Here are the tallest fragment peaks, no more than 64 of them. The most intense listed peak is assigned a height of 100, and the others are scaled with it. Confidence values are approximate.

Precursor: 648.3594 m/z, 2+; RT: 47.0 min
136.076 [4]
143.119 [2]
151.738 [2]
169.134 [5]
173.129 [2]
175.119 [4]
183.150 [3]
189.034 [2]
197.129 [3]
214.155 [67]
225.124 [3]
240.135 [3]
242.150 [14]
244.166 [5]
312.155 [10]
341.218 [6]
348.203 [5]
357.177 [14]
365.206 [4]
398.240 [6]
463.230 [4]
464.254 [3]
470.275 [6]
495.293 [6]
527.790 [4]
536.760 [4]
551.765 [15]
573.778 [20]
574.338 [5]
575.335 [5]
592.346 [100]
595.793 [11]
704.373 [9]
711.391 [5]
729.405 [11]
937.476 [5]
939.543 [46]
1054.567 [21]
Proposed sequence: [Carbamidomethyl]-ALDPLHPPGPPK
Reliability: 65%
Also possible: none
Neutral mass: 1294.704 Da
Annotated peaks: {"y6": 592.35, "a2": 214.16, "y9": 939.54, "y10": 1054.57, "b2": 242.15, "b3": 357.18, "y7": 729.41, "b6": 704.37, "y9++": 470.28, "y5": 495.29, "y4": 398.24, "y3": 341.22, "y2": 244.17, "internal PLH": 348.20, "y10++": 527.79, "y7++": 365.21, "internal DPLH": 463.23}

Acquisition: The sample comes from Mus musculus. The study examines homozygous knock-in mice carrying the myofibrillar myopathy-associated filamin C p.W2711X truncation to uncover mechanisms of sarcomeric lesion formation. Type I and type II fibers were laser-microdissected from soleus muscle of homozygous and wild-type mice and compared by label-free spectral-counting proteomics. Experimental condition: material: soleus muscle fiber sarcoplasm, laser-microdissected; extract: tryptic digest. Proteins were digested with trypsin. Analysis was carried out on Q Exactive.